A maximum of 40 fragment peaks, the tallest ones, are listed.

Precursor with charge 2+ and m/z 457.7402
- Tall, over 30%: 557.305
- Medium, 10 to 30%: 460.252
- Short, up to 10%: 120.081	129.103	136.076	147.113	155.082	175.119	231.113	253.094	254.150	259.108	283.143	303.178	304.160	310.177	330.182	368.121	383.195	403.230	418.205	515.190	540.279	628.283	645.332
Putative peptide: [Gln->pyro-Glu]-QFVPGVER (confidence 99%)
Modified residues: cyclisation to pyroglutamate on the N-terminus
Elemental formula: C42H63N11O12
Calculated monoisotopic mass: 913.4658 Da
Error: +0.1 ppm
Backbone bonds with an ion: 6 of 7
Protein: Elongation factor G, mitochondrial (LOC113501033, A0A7E5WAX9)
Location: 576-583
Neutral mass: 913.466 Da
Order not shown by the fragments: Q1-F2
Peak assignments:
175.119	y1
304.160	y2
403.230	y3
460.252	y4
557.305	y5
259.108	b2
540.279	y5-NH3
231.113	a2
330.182	a3
155.082	PG internal
254.150	VPG internal
383.195	PGVE internal
120.081	immonium F

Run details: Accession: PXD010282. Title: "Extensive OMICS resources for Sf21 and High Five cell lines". The study covers Spodoptera frugiperda and Trichoplusia ni. Conditions of this sample: strain: High Five; material: cells; extract: tryptic peptides, high pH reversed-phase prefractionated; method: MaxQuant Andromeda peak list, HCD FTMS. Cleaved with trypsin. Where isotope peaks gave a fragment's charge, it was converted to its singly charged m/z.